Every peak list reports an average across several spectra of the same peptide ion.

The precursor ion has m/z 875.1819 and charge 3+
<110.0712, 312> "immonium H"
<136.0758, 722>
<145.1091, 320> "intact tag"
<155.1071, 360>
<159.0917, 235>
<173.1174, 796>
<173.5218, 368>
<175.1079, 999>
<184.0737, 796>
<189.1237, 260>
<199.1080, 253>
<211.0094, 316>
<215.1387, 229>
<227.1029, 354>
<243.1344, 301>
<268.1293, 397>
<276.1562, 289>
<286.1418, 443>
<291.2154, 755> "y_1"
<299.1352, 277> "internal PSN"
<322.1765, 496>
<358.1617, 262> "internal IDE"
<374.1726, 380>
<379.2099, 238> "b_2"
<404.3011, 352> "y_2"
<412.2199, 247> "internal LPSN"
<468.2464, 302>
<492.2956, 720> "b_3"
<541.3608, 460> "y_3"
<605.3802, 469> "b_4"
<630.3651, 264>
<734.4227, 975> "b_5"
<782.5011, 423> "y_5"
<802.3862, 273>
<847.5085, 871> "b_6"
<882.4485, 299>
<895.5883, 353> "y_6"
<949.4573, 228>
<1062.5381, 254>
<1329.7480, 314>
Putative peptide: (itraq4)-SFLIELPSNLIDELIIQHLK(itraq4)
Match confidence: high
Mods: an iTRAQ 4-plex tag on the N-terminus and an iTRAQ 4-plex tag on K20 | Formula: C117[13C]6H203N27[15N]2O33 | Calculated monoisotopic mass: 2622.5240 Da | Bonds covered: 10 of 19

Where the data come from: Derived from Plasmodium falciparum. Fragmentation method: HCD.